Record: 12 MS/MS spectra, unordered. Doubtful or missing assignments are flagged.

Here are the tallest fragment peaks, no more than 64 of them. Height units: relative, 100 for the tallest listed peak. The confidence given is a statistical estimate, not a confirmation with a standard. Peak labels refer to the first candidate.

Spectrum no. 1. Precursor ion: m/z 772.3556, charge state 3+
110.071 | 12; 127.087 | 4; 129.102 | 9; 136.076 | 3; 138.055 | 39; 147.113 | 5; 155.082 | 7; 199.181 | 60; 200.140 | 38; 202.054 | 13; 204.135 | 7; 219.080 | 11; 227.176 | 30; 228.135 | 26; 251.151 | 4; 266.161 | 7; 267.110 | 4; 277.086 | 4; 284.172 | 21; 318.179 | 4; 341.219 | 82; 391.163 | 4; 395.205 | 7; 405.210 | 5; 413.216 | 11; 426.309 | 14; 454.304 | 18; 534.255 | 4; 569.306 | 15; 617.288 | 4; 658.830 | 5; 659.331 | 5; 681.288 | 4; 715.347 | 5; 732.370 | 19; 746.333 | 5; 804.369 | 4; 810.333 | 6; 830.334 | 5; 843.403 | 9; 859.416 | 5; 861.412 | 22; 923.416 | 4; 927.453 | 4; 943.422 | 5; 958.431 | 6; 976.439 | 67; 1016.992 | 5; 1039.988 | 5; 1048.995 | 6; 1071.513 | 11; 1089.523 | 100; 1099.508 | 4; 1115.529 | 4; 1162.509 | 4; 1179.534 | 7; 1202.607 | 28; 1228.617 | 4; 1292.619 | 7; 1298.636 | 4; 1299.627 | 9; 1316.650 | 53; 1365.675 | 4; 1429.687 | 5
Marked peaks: no ion series assigned
Candidate sequences: no confident match

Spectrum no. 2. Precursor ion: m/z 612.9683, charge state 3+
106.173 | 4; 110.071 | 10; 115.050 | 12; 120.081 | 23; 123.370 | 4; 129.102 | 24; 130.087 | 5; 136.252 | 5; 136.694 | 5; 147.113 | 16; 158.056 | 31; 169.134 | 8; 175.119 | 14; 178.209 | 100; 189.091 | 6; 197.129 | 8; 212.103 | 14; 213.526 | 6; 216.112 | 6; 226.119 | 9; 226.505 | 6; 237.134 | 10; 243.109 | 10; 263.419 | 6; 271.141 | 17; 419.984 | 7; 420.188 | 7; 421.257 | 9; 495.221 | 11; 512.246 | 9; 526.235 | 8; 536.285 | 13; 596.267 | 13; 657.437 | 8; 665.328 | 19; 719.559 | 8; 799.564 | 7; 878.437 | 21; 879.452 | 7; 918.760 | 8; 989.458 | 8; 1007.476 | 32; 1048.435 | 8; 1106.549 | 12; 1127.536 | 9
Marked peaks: {"175.119": "y1+", "421.257": "y3+", "536.285": "y4+", "665.328": "y5+", "878.437": "y7+", "1007.476": "y8+", "1106.549": "y9+", "120.081": "imm(F)", "879.452": "y7+ 13C"}
Candidate sequences:
  [Acetyl]-NIAFNQVENVEDFVR as its M+1 isotope (likely)
  [Acetyl]-N[Deamidated]IAFNQVENVEDFVR (unlikely)
  [Acetyl]-NIAFN[Deamidated]QVENVEDFVR (unlikely)

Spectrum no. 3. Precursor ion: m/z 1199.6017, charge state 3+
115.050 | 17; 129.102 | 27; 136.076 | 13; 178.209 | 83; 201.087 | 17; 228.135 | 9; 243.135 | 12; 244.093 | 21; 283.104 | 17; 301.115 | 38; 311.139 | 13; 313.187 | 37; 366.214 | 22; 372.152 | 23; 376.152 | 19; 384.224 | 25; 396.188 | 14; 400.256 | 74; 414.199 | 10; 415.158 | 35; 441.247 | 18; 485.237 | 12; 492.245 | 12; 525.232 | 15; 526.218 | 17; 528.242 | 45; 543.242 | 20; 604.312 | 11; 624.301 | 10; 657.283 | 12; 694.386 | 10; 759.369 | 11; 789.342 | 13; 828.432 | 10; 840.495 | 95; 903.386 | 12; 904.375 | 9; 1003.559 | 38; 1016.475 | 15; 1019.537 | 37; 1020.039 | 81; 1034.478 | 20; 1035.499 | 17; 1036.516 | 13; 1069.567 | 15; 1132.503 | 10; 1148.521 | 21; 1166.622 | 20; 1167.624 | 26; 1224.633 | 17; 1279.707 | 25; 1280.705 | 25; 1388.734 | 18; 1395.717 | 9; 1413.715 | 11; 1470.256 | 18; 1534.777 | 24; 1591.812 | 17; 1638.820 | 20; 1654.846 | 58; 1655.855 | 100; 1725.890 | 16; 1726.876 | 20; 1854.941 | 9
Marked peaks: no ion series assigned
Candidate sequences: not identified

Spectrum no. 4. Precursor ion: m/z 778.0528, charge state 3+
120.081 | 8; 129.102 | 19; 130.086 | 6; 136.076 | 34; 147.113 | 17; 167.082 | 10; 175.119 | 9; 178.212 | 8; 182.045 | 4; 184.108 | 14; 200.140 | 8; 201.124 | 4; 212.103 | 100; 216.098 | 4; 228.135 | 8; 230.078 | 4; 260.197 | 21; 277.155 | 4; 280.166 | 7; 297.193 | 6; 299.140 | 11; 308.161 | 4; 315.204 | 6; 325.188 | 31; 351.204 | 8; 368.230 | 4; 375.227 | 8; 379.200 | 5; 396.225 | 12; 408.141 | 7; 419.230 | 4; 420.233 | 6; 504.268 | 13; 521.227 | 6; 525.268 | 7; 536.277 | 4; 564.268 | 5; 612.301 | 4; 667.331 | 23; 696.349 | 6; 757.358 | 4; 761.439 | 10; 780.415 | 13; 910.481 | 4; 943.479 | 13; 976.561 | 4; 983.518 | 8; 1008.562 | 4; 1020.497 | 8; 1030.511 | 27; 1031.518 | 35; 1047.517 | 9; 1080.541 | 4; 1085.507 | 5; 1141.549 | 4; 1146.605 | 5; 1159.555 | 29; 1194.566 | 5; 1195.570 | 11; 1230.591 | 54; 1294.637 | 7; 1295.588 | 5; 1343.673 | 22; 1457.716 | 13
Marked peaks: no ion series assigned
Candidate sequences: none found

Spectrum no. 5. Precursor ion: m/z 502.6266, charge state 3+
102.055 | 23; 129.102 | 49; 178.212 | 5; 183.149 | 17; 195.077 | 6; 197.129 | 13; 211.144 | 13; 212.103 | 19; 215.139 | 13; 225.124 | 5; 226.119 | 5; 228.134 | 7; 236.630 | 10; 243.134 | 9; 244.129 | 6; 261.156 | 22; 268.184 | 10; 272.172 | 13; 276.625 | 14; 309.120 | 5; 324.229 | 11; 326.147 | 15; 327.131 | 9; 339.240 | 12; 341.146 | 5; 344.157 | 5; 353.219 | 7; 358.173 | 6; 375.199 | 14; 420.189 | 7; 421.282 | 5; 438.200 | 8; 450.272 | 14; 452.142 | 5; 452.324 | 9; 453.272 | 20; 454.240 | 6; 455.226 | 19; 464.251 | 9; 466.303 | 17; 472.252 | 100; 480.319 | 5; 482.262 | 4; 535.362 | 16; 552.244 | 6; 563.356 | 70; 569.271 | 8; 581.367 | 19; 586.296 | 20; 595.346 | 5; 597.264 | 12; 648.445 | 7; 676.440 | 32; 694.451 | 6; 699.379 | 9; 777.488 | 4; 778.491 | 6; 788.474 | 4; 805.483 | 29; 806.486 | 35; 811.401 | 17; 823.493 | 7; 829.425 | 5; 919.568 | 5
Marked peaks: {"261.156": "y2+", "375.199": "y3+", "472.252": "y4+", "236.630": "y4++", "586.296": "y5+", "699.379": "y6+", "225.124": "b2+", "353.219": "b3+", "450.272": "b4+", "563.356": "b5+", "676.440": "b6+", "805.483": "b7+", "129.102": "y1-H2O+", "244.129": "y2-NH3+", "358.173": "y3-NH3+", "454.240": "y4-H2O+", "455.226": "y4-NH3+", "569.271": "y5-NH3+", "811.401": "y7-NH3+", "197.129": "a2+", "535.362": "a5+", "648.445": "a6+", "777.488": "a7+", "183.149": "int PI-CO", "211.144": "int PI", "212.103": "int NP", "215.139": "int LE-CO", "228.134": "int LN", "243.134": "int LE", "324.229": "int PIL", "326.147": "int NPN", "339.240": "int IKP", "452.324": "int IKPI", "453.272": "int PILE", "102.055": "imm(E)", "778.491": "a7+ 13C", "806.486": "b7+ 13C"}
Candidate sequences:
  [Glu->pyro-Glu]-EIKPILELNPNNK as its M+2 isotope (confident)
Modifications: cyclisation to pyroglutamate on the N-terminus

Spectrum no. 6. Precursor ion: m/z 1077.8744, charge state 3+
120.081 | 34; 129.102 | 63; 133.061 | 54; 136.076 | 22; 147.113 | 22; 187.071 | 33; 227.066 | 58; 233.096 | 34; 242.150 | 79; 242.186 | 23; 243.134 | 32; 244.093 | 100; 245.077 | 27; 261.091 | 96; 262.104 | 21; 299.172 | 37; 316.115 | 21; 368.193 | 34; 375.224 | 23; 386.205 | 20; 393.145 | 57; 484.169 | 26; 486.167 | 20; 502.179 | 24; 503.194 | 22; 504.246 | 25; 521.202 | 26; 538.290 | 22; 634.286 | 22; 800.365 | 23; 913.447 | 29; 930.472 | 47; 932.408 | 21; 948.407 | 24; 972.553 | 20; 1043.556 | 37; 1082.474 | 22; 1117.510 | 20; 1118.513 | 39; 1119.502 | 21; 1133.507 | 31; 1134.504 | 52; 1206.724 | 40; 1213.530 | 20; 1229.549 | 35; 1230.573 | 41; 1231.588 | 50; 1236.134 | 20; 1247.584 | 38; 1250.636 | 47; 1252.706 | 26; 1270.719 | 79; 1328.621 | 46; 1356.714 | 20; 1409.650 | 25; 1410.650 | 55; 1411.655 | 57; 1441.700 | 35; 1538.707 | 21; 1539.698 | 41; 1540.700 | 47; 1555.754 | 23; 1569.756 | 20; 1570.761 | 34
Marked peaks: no ion series assigned
Candidate sequences: unidentified

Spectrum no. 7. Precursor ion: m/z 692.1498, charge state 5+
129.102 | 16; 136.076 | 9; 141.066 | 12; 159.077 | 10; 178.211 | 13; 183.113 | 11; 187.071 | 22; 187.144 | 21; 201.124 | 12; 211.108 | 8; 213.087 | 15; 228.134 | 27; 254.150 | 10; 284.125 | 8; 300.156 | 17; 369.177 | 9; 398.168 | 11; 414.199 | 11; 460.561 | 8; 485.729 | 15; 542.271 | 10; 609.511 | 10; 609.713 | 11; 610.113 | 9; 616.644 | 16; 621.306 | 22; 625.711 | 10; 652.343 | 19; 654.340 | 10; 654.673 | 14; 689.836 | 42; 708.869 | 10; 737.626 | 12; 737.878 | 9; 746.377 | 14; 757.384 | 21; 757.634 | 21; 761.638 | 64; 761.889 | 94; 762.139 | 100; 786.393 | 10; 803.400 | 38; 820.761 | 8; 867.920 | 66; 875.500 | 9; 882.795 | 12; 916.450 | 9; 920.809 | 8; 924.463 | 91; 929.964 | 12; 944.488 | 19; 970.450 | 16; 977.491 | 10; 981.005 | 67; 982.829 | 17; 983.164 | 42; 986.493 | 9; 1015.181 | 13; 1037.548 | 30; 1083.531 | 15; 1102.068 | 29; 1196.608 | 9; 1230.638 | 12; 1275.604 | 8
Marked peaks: no ion series assigned
Candidate sequences: none found

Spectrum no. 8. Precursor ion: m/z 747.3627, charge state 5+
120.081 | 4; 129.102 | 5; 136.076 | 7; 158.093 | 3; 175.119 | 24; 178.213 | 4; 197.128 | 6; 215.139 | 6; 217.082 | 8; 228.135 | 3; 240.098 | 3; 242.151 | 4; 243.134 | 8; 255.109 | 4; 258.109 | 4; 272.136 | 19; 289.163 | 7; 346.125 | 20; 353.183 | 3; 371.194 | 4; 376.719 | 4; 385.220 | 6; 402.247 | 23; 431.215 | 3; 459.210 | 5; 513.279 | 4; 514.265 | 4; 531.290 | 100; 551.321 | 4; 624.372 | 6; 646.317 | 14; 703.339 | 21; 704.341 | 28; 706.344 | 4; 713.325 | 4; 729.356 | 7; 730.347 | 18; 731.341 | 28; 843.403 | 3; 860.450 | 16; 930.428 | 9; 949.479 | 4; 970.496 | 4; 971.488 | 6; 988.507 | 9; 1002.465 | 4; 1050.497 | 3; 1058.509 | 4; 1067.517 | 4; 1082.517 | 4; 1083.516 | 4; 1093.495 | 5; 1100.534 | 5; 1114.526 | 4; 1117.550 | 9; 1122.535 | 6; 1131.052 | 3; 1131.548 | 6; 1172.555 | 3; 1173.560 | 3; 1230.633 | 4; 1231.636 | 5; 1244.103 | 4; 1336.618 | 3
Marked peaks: no ion series assigned
Candidate sequences: unassigned

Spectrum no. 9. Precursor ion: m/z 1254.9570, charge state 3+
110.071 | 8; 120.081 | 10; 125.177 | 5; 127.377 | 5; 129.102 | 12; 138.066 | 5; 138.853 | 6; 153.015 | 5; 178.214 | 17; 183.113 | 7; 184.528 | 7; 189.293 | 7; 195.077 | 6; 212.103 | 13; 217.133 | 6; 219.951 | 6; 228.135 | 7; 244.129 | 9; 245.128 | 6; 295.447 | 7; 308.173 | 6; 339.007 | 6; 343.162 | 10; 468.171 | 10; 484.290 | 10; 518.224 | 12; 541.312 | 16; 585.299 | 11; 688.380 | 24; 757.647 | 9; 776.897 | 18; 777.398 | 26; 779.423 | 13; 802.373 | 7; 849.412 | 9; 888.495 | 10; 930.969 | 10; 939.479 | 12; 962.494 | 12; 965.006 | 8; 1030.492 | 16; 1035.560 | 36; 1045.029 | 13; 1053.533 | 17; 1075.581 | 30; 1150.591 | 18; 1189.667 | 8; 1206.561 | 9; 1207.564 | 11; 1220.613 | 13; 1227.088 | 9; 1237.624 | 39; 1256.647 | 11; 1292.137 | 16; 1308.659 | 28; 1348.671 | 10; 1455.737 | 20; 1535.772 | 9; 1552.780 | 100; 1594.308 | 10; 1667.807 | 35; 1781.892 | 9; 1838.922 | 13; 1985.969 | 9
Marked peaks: no ion series assigned
Candidate sequences: unassigned

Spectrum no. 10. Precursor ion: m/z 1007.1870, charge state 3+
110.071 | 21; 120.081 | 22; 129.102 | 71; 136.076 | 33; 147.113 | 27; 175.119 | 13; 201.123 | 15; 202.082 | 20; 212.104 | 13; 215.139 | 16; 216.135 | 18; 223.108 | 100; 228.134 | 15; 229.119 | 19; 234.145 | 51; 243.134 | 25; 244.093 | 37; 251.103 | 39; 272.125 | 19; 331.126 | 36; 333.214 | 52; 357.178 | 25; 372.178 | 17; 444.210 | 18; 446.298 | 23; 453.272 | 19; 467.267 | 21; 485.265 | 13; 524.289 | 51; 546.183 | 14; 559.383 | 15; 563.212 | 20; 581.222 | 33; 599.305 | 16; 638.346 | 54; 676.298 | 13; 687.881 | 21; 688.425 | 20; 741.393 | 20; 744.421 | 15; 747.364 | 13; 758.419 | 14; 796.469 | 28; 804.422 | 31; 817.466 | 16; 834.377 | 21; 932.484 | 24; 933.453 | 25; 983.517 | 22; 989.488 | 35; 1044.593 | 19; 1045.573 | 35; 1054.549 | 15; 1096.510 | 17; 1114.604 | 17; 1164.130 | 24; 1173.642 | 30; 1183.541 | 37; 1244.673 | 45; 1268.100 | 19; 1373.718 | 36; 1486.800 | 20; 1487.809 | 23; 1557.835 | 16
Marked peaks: {"147.113": "y1+", "234.145": "y2+", "333.214": "y3+", "446.298": "y4+", "559.383": "y5+", "688.425": "y6+", "817.466": "y7+", "1044.593": "y9+", "1173.642": "y10+", "1244.673": "y11+", "1373.718": "y12+", "1486.800": "y13+", "1557.835": "y14+", "251.103": "b2+", "581.222": "b5+", "129.102": "y1-H2O+", "216.135": "y2-H2O+", "215.139": "y4-NH3++", "563.212": "b5-H2O+", "676.298": "b6-H2O+", "223.108": "a2+", "272.125": "int VN[Deamidated]G", "331.126": "int SNE", "357.178": "int NEL", "372.178": "int LEE", "444.210": "int SNEL", "485.265": "int LEEL", "136.076": "imm(Y)", "1487.809": "y13+ 13C"}
Candidate sequences:
  SYSNELVN[Deamidated]GIKQQALEAENLEELIVSK (probable)
Modifications: deamidation on N8

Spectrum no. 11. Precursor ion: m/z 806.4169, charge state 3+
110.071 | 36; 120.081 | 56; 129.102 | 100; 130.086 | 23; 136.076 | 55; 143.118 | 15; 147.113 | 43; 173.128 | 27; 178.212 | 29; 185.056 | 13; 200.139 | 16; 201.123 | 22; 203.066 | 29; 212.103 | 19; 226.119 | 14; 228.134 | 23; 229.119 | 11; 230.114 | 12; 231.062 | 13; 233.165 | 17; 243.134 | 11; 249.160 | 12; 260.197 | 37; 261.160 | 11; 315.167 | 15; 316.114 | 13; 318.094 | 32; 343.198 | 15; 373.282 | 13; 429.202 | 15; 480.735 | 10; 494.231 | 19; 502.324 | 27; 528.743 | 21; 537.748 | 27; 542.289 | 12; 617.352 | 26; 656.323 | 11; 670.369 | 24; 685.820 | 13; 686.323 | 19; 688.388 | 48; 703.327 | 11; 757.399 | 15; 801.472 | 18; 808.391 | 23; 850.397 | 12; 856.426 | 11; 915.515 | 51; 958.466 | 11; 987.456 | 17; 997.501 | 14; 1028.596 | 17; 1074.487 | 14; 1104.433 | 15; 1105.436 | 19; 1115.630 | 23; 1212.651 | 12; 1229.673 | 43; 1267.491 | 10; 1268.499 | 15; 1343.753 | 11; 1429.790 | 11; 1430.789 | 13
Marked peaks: {"147.113": "y1+", "260.197": "y2+", "373.282": "y3+", "502.324": "y4+", "617.352": "y5+", "688.388": "y6+", "801.472": "y7+", "915.515": "y8+", "1028.596": "y9+", "1115.630": "y10+", "1229.673": "y11+", "1429.790": "y13+", "203.066": "b2+", "318.094": "b3+", "703.327": "b7+", "850.397": "b8+", "987.456": "b9+", "494.231": "b9++", "1074.487": "b10+", "537.748": "b10++", "808.391": "b15++", "129.102": "y1-H2O+", "130.086": "y1-NH3+", "1212.651": "y11-NH3+", "185.056": "b2-H2O+", "528.743": "b10-H2O++", "685.820": "b13-H2O++", "856.426": "b16-NH3++", "173.128": "int SI-CO", "200.139": "int IN-CO", "201.123": "int SI", "228.134": "int IN", "231.062": "int N[Deamidated]D", "233.165": "int LF-CO", "243.134": "int EL", "261.160": "int LF", "315.167": "int SIN", "316.114": "int ADE", "429.202": "int IADE", "110.071": "imm(H)", "120.081": "imm(F)", "686.323": "b13-H2O++ 13C", "1430.789": "y13+ 13C"}
Candidate sequences:
  SN[Deamidated]DSGKLFHSINSLNIADELLK as its M+1 isotope (confident)
Modifications: deamidation on N2

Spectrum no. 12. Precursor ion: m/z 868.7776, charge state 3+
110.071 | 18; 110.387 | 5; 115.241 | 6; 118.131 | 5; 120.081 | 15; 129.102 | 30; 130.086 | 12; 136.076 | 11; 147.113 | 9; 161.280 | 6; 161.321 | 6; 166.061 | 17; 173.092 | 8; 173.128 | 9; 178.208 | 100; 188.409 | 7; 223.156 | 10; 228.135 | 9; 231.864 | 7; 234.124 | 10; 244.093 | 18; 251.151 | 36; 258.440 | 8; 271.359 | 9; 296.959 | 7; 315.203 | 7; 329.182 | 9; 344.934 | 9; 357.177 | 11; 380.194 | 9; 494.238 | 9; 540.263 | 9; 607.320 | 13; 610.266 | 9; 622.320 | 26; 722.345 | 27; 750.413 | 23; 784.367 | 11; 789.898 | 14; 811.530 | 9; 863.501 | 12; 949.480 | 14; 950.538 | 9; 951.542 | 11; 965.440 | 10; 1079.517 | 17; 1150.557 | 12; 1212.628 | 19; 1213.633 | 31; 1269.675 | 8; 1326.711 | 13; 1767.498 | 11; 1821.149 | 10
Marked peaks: no ion series assigned
Candidate sequences: unassigned

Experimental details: The sample was sourced from Borreliella burgdorferi.